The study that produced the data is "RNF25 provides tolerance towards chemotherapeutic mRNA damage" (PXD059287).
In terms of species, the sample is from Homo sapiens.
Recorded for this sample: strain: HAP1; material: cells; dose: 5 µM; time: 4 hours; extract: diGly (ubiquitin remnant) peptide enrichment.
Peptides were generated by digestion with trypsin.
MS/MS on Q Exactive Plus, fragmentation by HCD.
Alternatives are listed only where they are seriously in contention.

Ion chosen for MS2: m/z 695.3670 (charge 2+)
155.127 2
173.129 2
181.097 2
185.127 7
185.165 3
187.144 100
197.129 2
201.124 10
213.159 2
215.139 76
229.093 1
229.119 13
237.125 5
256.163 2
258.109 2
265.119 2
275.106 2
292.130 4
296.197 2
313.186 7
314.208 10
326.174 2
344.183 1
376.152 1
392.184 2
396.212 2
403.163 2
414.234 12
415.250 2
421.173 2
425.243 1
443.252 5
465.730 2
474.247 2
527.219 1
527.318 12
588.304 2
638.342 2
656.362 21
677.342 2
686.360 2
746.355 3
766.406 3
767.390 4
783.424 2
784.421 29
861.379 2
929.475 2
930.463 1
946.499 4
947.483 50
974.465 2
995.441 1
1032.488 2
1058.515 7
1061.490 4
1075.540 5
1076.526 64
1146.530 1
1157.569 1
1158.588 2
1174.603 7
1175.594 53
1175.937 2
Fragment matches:
  185.127 y1 +R(+10)
  256.163 y2 +A
  313.186 y3 +G
  414.234 y4 +T
  527.318 y5 +L
  656.362 y6 +E
  784.421 y7 +Q
  947.483 y8 +Y
  474.247 y8(2+)
  1076.526 y9 +E
  1175.594 y10 +V
  588.304 y10(2+)
  215.139 b2 +TL
  314.208 b3 +V
  443.252 b4 +E
  766.406 y7-H2O
  767.390 y7-NH3
  929.475 y8-H2O
  930.463 y8-NH3
  465.730 y8-NH3(2+)
  1058.515 y9-H2O
  197.129 b2-H2O
  296.197 b3-H2O
  425.243 b4-H2O
  187.144 a2
  686.360 parent-H2O(2+)
  185.165 internal-LV-CO
  201.124 internal-VE-CO
  213.159 internal-LV
  229.119 internal-VE
  258.109 internal-QE
  292.130 internal-YQ
  326.174 internal-ELT-H2O
  344.183 internal-ELT
  392.184 internal-VEY
  403.163 internal-EYQ-H2O
  421.173 internal-EYQ
Interpretation: TLVEYQELTGAR(+10) - 0.99
Chemical formula: C54[13C]6H98N12[15N]4O21
Monoisotopic mass: 1388.7175 Da
Error: +1.4 ppm
Intensity explained: 89%
Cleavages seen: 10 of 11
Observed mass: 1388.719 Da